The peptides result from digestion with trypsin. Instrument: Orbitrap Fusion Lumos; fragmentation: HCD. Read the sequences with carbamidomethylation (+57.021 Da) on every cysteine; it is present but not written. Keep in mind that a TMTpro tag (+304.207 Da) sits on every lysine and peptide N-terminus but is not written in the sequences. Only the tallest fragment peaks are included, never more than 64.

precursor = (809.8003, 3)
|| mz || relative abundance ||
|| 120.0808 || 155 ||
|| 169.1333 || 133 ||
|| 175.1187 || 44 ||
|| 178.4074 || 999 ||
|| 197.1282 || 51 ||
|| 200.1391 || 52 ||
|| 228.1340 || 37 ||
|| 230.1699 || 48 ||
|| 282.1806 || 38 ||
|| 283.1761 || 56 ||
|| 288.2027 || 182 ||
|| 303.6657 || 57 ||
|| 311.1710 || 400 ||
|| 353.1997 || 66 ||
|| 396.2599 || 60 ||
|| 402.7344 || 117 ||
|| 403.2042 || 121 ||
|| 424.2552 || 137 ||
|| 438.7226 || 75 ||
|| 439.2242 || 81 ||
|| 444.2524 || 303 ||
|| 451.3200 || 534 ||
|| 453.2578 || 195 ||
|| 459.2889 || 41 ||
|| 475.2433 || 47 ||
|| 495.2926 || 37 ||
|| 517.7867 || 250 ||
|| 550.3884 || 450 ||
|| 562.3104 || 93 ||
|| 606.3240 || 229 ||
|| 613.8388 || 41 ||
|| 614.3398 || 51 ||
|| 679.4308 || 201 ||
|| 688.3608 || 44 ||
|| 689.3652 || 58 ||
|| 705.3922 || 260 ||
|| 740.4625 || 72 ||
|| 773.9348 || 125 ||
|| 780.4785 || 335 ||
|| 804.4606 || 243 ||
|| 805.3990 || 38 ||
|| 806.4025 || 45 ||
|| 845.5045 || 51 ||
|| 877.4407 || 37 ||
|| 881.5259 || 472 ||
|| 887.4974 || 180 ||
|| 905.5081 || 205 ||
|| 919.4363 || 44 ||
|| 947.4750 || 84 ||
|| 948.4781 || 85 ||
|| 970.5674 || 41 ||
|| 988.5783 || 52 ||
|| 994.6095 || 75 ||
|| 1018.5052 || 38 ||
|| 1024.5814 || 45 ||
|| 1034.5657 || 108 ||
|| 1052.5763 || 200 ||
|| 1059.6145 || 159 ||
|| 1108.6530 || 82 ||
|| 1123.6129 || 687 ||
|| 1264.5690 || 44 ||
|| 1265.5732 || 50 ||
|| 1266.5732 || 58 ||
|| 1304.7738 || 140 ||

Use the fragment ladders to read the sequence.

The neutral mass calculated from the precursor m/z 809.8003 and charge 3+ is 2426.379 Da.

With water plus a proton (19.018) as the starting point, the y ladder from the C-terminus reads:
y1 451.3200: +432.3022 = K(+304.21)
y2 550.3884: +99.0684 = V
y3 679.4308: +129.0424 = E
y4 780.4785: +101.0477 = T
y5 881.5259: +101.0474 = T
y6 994.6095: +113.0836 = L/I
y7 1108.6530: +114.0435 = N
y9 1304.7738: +196.1208 = possibly P + V
The gap from the last y ion to the whole peptide (MH+) is 1122.61, which corresponds to an unassigned stretch

b ladder as read from the N-terminus, with a proton (1.007) as the base:
b2 459.2889: +458.2816 = possibly G + P, after taking off the terminal +304.21
b3 606.3240: +147.0351 = M(+15.99)
b4 705.3922: +99.0682 = V
b5 804.4606: +99.0684 = V
b6 905.5081: +101.0475 = T
b7 1052.5763: +147.0682 = F
b8 1123.6129: +71.0366 = A

The steps fix (458.2816 Da)M(ox)VVTFA(196.1208 Da)NLTTEVK, where a mass stands for residues that they leave open. L stands for leucine or isoleucine, which have the same mass.

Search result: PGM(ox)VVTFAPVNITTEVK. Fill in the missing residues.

Gap 458.2816 -> (tmtpro)-PG (458.281)
Gap 196.1208 -> PV (196.121)
Whole peptide: calculated 2426.374 Da, measured 2426.379.

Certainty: 98%
Peak identities: 120.0808 F immonium, 169.1333 internal PV-CO, 197.1282 internal PV, 200.1391 internal NI-CO, 228.1340 internal NI, 311.1710 internal PVN, 403.2042 internal GM(ox)VV, 424.2552 internal PVNI, 451.3200 y1, 459.2889 b2, 550.3884 y2, 606.3240 b3, 679.4308 y3, 705.3922 b4, 740.4625 b5-CH4SO, 780.4785 y4, 804.4606 b5, 881.5259 y5, 887.4974 b6-H2O, 905.5081 b6, 988.5783 b7-CH4SO, 994.6095 y6, 1024.5814 a7, 1034.5657 b7-H2O, 1052.5763 b7, 1059.6145 b8-CH4SO, 1108.6530 y7, 1123.6129 b8, 1304.7738 y9